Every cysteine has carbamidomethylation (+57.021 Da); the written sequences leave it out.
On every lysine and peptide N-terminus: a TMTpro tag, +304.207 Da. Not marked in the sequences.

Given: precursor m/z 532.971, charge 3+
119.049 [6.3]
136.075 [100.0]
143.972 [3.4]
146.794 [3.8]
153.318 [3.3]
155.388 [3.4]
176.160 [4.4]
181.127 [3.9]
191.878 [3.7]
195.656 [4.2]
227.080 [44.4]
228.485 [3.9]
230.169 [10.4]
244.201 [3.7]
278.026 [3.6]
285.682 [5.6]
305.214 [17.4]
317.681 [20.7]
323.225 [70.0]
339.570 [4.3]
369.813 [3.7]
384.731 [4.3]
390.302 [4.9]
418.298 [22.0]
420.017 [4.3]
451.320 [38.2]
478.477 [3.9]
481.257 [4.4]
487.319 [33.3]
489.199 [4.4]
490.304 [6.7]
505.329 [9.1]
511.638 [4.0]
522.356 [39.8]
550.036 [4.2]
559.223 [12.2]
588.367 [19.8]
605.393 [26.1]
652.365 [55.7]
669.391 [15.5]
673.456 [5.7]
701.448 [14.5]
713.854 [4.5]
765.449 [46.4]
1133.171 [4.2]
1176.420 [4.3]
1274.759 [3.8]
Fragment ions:
451.320,y1
522.356,y2
669.391,y3
418.298,b1
505.329,b2
652.365,b3
765.449,b4
605.393,y3-64
487.319,b2-18
588.367,b3-64
701.448,b4-64
390.302,a1
511.638,precursor-64^3
136.075,Y immonium
305.214,whole tag
Putative peptide: ISM[Oxidation]LYM[Oxidation]AK
How sure: 99%
Formula: C59[13C]14H123N11[15N]4O19S2
Intensity explained: 62%
Bond coverage: 7 of 7
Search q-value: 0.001
Protein match: Shootin-1 (Shtn1, A0MZ67)
Position in protein: 100-107
Organism: Rattus norvegicus
Neutral mass: 1595.891 Da
Order not shown by the fragments: none

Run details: Sample source (organism): Rattus norvegicus. Enzyme used for proteolysis: trypsin. Instrument = Orbitrap Exploris 480. Where isotope peaks gave a fragment's charge, it was converted to its singly charged m/z.